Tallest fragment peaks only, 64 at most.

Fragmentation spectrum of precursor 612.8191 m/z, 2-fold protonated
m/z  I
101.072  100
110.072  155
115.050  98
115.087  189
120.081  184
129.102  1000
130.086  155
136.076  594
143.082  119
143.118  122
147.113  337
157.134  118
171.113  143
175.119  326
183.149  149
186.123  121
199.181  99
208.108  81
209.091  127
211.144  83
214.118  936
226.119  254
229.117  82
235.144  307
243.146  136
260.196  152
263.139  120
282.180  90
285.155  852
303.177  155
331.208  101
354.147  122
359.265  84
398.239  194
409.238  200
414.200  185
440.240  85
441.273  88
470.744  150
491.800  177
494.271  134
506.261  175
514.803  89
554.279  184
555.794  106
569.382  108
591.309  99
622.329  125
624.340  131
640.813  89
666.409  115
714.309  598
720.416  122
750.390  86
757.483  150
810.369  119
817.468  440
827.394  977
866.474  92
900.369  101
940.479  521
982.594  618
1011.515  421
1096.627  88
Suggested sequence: [Carbamyl]-AVAILC[Carbamidomethyl]NHQR, 0.99
Formula: C50H85N19O15S | Theoretical neutral mass: 1223.6193 Da | Precursor error: +3.5 ppm | Explained intensity: 46% | Source protein: DNA topoisomerase 1 (TOP1, P11387) | Location: 625-634 | Protein's organism: Homo sapiens | Stretches of unproven order: none
Marked peaks: 175.119: y1 | 303.177: y2 | 440.240: y3 | 554.279: y4 | 714.309: y5 | 827.394: y6 | 414.200: y6²⁺ | 940.479: y7 | 470.744: y7²⁺ | 1011.515: y8 | 506.261: y8²⁺ | 555.794: y9²⁺ | 115.050: b1 | 214.118: b2 | 285.155: b3 | 398.239: b4 | 810.369: y6-NH3 | 186.123: a2 | 143.118: int(VA-CO) | 171.113: int(VA) | 101.072: immonium Q | 110.072: immonium H

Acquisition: The sample was sourced from Homo sapiens. Conditions of this sample: material: cell line; strain: SNU119. Peptides were generated by digestion with trypsin. The fragments were produced by HCD.